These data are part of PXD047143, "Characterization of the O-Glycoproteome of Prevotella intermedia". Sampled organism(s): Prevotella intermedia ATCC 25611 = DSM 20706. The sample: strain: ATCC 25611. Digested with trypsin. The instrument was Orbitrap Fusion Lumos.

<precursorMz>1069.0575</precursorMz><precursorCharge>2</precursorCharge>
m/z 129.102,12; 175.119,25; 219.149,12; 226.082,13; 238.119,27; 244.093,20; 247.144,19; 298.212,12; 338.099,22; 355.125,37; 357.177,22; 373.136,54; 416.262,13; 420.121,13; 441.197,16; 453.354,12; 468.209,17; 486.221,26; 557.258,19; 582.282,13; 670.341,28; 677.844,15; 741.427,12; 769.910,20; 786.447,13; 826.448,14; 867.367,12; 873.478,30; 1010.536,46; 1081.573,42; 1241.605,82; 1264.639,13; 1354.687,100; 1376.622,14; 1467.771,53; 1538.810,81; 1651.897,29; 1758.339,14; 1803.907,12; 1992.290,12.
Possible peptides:
1. ENELLALLC[+57.0215]AHSNE[+14.0157]ILQR	85%
2. something else	15%
Molecular formula: C91H153N27O30S | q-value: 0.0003 | Observed mass: 2136.100 Da | Residues whose order the peaks leave open: E1-N2, N13-I15, L16-Q17
Peak annotations: 175.119 y1; 226.082 b2-H2O; 244.093 b2; 298.212 int. LLA; 355.125 b3-H2O; 357.177 int. NEL; 373.136 b3; 416.262 y3; 468.209 b4-H2O; 486.221 b4; 582.282 b5-NH3; 670.341 b6; 677.844 y11++; 769.910 y13++; 786.447 y6; 826.448 y14++; 873.478 y7; 1010.536 y8; 1081.573 y9; 1241.605 y10; 1264.639 b11; 1354.687 y11; 1467.771 y12; 1538.810 y13; 1651.897 y14